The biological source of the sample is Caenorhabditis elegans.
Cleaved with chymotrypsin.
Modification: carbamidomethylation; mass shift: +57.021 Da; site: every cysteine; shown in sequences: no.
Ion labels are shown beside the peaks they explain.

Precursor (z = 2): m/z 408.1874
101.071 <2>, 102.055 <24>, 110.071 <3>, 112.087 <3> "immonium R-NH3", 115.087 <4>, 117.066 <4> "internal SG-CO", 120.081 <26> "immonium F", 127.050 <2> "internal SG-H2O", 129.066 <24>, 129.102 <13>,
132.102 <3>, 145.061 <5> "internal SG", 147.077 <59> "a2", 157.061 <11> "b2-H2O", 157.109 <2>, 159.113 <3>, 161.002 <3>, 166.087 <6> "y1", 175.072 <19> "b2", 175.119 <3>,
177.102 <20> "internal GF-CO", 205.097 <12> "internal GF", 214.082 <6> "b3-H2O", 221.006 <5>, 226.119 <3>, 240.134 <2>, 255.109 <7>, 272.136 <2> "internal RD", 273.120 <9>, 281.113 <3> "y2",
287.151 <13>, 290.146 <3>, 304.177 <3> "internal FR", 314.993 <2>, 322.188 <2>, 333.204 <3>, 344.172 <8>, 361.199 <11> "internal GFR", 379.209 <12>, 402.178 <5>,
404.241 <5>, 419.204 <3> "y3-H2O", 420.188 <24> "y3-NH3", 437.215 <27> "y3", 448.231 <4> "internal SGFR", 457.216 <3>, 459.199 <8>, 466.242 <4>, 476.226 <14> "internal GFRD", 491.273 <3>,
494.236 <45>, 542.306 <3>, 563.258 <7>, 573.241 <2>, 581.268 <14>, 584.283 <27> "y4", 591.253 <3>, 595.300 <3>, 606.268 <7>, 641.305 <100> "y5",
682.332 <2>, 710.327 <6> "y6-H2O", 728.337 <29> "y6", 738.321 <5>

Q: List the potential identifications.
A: SSGFRDF
Estimated probability: 0.99
Not ruled out: none